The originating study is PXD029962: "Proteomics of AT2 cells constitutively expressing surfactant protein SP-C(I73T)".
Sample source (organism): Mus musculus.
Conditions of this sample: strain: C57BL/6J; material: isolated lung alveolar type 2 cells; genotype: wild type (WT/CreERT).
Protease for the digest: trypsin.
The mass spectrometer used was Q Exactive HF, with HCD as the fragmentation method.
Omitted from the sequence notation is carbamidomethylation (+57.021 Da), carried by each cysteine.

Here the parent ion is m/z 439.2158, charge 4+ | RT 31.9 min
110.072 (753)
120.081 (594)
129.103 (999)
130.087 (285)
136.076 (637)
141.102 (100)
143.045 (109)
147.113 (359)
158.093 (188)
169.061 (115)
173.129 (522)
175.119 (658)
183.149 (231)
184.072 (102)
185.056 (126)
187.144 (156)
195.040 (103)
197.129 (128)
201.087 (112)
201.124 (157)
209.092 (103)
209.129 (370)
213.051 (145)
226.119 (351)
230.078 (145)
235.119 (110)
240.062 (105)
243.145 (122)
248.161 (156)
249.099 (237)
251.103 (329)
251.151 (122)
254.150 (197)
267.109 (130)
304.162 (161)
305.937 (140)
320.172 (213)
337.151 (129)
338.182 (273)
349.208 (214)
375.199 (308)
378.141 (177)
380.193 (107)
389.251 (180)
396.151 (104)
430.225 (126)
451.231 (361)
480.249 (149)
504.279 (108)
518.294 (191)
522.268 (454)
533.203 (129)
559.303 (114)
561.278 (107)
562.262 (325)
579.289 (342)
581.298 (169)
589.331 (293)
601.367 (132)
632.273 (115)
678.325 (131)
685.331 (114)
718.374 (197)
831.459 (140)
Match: NDNAEEHLLEAENKK
Chance of being right: 0.99
Mods: none
Molecular formula: C72H116N22O29
Calculated monoisotopic mass: 1752.8279 Da
Matched intensity: 25%
Bonds covered: 7 of 14
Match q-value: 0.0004
Source protein: B-cell receptor-associated protein 29 (Bcap29, Q61334)
Residues: 164-178
Taxon: Mus musculus
Observed mass: 1752.834 Da
Order taken from the database: N1-D2, N3-L8, N13-K14
Annotated peaks:
* 147.113 = y1
* 389.251 = y3
* 518.294 = y4
* 589.331 = y5
* 718.374 = y6
* 831.459 = y7
* 230.078 = b2
* 129.103 = y1-H2O
* 130.087 = y1-NH3
* 213.051 = b2-NH3
* 110.072 = immonium H
Probably mixed in: CDKEVYFAER (3+, m/z 439.54): y1 175.119, y2 304.162, y3 375.199, y4 522.268, b4 533.203, b5 632.273, y5 685.331